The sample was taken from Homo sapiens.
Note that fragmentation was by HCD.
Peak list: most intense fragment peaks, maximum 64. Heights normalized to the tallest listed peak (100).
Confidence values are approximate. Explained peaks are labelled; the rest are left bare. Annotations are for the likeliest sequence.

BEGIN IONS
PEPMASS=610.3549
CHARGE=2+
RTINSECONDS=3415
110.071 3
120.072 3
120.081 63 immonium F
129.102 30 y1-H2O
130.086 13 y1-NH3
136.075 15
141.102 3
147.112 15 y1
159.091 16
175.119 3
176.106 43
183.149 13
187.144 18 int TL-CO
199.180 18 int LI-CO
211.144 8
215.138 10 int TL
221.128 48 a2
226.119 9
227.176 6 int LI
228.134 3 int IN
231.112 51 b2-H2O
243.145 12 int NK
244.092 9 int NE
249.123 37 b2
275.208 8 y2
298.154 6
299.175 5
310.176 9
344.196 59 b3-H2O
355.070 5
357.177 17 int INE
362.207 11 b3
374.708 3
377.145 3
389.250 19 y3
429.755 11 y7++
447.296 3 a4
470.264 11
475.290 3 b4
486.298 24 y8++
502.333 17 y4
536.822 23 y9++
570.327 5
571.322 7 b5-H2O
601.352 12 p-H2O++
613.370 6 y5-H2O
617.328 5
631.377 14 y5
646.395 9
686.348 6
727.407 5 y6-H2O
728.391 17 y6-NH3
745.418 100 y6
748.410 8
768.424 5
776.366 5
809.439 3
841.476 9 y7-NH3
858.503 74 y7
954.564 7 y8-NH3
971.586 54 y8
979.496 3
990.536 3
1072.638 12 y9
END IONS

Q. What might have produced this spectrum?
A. {"FTLINEINKK": "secure, 99%"}

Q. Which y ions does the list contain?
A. y1, y2, y3, y4, y5, y6, y7, y8 and y9.

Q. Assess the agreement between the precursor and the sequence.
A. The mass error is -1.6 ppm, as the calculated m/z is 610.3559.